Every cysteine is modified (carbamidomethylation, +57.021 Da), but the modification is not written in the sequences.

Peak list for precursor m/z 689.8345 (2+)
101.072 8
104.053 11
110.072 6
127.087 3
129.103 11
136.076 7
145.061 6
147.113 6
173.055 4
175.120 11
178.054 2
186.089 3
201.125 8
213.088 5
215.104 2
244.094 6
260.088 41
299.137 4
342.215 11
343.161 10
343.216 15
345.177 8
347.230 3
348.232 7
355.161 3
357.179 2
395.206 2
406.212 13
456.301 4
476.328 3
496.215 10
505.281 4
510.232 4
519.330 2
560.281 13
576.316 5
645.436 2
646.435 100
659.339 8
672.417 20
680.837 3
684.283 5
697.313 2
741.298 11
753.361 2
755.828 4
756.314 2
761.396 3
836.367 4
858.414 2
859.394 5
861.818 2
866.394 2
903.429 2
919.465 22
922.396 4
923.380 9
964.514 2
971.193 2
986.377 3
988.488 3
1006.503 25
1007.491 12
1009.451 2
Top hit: SGDISGTNAAVCVK (very strong)
Modifications: only the fixed ones | Elemental formula: C55H95N17O22S | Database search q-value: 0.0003 | Observed mass: 1377.654 Da | Stretches of unproven order: S1-G2, G6-T7, N8-A9, C12-V13
Peak identities: 129.103 [y1-H2O], 145.061 [b2], 147.113 [y1], 260.088 [b3], 355.161 [b4-H2O], 406.212 [y3], 505.281 [y4], 576.316 [y5], 680.837 [precursor-H2O++], 761.396 [y7], 919.465 [y9], 988.488 [y10-H2O], 1006.503 [y10]

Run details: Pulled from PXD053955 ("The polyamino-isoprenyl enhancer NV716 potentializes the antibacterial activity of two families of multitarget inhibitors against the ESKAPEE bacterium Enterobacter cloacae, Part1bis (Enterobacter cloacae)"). Organism of origin: Enterobacter cloacae. The sample: strain: ATCC 23355; material: cell lysate; extract: streptavidin enrichment of click-labelled proteins. For digestion, trypsin was used. The measurements were made on Q Exactive Plus. Where isotope peaks gave a fragment's charge, it was converted to its singly charged m/z.